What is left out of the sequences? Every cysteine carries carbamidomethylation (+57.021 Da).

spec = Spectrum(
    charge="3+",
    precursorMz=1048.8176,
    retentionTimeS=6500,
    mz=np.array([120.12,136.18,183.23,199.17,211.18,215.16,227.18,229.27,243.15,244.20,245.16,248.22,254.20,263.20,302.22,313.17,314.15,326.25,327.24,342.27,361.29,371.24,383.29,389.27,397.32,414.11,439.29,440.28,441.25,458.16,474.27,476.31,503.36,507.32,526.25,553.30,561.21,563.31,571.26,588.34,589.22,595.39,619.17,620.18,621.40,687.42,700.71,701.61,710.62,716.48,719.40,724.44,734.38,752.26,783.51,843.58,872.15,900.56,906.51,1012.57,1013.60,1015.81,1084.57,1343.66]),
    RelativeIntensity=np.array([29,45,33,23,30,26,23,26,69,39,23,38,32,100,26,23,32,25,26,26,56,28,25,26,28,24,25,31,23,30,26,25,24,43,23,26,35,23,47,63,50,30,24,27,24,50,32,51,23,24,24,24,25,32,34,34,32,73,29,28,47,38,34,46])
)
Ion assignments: 397.32 -> y3, 199.17 -> y3^2+, 414.11 -> y7^2+, 1013.60 -> y9, 507.32 -> y9^2+, 872.15 -> y15^2+, 526.25 -> b4, 314.15 -> b5^2+, 620.18 -> b11^2+, 701.61 -> b12^2+, 563.31 -> y5-H2O, 120.12 -> immonium F, 136.18 -> immonium Y
Peptide: HFLKTIPDNTAYEHDYEGADDMPSHIK - 0.45; or none of these - 0.55

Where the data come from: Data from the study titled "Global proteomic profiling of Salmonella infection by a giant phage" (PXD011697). Proteins were cut into peptides with trypsin. Mass spectrometer used: Orbitrap Fusion Lumos. The fragment scans are low resolution (about ±0.5 m/z).